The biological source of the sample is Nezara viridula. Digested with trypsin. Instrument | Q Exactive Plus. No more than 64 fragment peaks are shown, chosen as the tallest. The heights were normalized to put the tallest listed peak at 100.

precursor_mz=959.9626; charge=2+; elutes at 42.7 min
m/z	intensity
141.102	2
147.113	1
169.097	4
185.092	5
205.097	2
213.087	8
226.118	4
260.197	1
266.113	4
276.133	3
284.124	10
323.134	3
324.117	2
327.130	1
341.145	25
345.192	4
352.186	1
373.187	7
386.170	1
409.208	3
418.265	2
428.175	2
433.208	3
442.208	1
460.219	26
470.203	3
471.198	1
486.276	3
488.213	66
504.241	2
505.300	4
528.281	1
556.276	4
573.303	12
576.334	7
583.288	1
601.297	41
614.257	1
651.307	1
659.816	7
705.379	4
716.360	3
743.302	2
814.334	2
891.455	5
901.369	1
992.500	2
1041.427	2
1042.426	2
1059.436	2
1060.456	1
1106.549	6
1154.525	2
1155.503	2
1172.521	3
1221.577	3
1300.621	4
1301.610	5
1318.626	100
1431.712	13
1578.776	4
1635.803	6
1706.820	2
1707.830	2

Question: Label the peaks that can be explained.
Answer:
y1 +K: 147.113
y2 +I: 260.197
y4 +SA: 418.265
y5 +S: 505.300
y6 +A: 576.334
y7 +E: 705.379
y8 +W: 891.455
y9 +T: 992.500
y10 +N: 1106.549
y11 +D: 1221.577
y12 +P: 1318.626
y12^2: 659.816
y13 +I: 1431.712
y13^2: 716.360
y14 +F: 1578.776
y15 +G: 1635.803
b2 +DP: 213.087
b3 +A: 284.124
b4 +G: 341.145
b5 +F: 488.213
b6 +I: 601.297
y12-H2O: 1300.621
y12-NH3: 1301.610
y12-NH3^2: 651.307
b3-H2O: 266.113
b4-H2O: 323.134
b5-H2O: 470.203
b6-H2O: 583.288
a2: 185.092
a5: 460.219
a6: 573.303
internal PA-CO: 141.102
internal PA: 169.097
internal GF: 205.097
internal PAG: 226.118
internal AGF: 276.133
internal PDN: 327.130
internal PAGF: 373.187
internal PDNT: 428.175
internal PDNTW: 614.257
internal PDNTWE: 743.302

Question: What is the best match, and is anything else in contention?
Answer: {"DPAGFIPDNTWEASSAIK": "99%"}

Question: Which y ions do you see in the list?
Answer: y1, y2, y4, y5, y6, y7, y8, y9, y10, y11, y12, y13, y14 and y15.